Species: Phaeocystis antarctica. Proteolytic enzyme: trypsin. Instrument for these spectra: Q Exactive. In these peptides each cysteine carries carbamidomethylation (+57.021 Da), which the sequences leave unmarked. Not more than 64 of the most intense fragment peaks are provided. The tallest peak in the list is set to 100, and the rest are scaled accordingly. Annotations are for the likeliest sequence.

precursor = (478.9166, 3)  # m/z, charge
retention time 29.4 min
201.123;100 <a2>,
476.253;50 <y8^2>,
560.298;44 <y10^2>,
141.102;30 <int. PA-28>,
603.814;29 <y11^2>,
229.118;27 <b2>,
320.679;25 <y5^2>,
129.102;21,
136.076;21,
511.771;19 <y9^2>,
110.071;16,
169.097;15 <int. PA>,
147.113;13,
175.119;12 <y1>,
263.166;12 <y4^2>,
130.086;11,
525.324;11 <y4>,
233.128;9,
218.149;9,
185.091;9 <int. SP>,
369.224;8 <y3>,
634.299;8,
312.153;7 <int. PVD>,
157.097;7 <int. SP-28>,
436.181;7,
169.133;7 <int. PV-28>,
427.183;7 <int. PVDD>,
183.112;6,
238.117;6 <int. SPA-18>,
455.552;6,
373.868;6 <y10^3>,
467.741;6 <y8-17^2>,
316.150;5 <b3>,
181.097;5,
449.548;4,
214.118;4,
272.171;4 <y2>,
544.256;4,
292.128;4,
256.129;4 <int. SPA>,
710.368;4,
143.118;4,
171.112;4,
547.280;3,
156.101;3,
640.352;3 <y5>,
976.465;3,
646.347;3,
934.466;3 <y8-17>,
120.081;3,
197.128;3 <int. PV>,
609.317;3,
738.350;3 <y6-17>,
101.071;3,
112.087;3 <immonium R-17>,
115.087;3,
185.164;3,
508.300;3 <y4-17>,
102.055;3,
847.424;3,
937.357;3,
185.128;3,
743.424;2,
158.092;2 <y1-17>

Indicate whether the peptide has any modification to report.
None.

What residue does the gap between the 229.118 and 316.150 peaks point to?
A residue mass of 87.032, that of serine (S), matches the observed gap of 87.032.

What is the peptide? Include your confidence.
DLSPAPVDDRPPR 99%